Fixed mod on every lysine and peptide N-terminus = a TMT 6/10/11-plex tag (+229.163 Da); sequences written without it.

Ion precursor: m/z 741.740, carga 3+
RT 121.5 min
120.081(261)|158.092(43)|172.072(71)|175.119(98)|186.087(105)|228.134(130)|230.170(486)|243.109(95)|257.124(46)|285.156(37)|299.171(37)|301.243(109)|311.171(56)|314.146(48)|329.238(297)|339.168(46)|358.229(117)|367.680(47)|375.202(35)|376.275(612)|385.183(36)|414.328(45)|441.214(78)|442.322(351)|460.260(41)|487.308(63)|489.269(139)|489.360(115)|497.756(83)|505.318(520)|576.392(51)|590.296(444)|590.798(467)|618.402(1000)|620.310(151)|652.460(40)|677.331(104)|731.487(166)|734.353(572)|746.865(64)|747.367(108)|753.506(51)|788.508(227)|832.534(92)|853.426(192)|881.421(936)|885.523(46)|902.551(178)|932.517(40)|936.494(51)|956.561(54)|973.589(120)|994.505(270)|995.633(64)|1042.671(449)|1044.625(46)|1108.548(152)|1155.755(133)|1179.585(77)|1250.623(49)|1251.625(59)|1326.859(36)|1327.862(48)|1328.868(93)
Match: QMMGGFLNAAANGILEK (99%)
Formula: C92[13C]8H165N23[15N]2O27S2
Bond coverage: 16 of 16
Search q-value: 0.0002
Neutral mass: 2222.198 Da
Residues the ladder does not order: none
Peaks accounted for: [(120.081, "imm F"), (158.092, "internal NA-28"), (172.072, "internal NG"), (186.087, "internal NA"), (228.134, "internal LN"), (230.170, "intact tag"), (243.109, "internal ANG"), (257.124, "internal NAA"), (285.156, "internal NGI"), (299.171, "internal LNA"), (314.146, "internal AANG"), (358.229, "b1"), (375.202, "internal FLN"), (376.275, "y1"), (487.308, "y2-18"), (489.269, "b2"), (505.318, "y2"), (618.402, "y3"), (620.310, "b3"), (677.331, "b4"), (731.487, "y4"), (734.353, "b5"), (788.508, "y5"), (853.426, "a6"), (881.421, "b6"), (885.523, "y6-17"), (902.551, "y6"), (956.561, "y7-17"), (973.589, "y7"), (994.505, "b7"), (1044.625, "y8"), (1108.548, "b8"), (1179.585, "b9"), (1250.623, "b10"), (1251.625, "b10 13C")]

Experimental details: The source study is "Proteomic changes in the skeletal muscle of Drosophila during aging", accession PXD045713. Sample origin: Drosophila melanogaster. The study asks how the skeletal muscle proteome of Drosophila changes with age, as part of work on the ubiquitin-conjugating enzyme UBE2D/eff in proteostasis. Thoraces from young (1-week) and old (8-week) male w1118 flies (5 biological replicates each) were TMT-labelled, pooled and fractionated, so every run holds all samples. Sample conditions: run type: fraction series; strain: w1118; material: thorax (skeletal muscle), male; mixed conditions: age 1 week and 8 weeks; fraction: 14. The protease used was trypsin. Spectra from Orbitrap Fusion, fragmentation method HCD.